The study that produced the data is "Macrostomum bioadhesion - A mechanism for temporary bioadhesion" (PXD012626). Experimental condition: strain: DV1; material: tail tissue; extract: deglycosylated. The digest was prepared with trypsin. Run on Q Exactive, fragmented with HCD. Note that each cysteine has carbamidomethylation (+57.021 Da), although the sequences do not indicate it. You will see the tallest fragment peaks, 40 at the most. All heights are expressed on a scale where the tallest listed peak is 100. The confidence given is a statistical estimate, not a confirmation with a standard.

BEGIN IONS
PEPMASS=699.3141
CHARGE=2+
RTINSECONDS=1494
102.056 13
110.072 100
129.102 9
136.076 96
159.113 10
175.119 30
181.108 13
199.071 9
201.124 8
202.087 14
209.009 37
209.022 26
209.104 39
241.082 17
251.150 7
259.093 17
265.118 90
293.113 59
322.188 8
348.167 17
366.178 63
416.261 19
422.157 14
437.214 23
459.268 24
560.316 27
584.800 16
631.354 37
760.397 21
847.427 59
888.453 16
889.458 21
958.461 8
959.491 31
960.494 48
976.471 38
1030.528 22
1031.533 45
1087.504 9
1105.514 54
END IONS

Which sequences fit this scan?
YEEESEATGNLR
Reliability: near certain
Alternatives: none

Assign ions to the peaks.
175.119 = y1 +R; 459.268 = y4 +GNL; 560.316 = y5 +T; 631.354 = y6 +A; 760.397 = y7 +E; 847.427 = y8 +S; 976.471 = y9 +E; 1105.514 = y10 +E; 293.113 = b2 +YE; 422.157 = b3 +E; 958.461 = y9-H2O; 1087.504 = y10-H2O; 265.118 = a2; 241.082 = internal-EE-H2O; 259.093 = internal-EE; 102.056 = immonium E; 136.076 = immonium Y
Probably mixed in: DLHAAGQTADQIR [z=2] - 366.178 = b3; 416.261 = y3; 437.214 = b4; 888.453 = y8; 959.491 = y9; 1030.528 = y10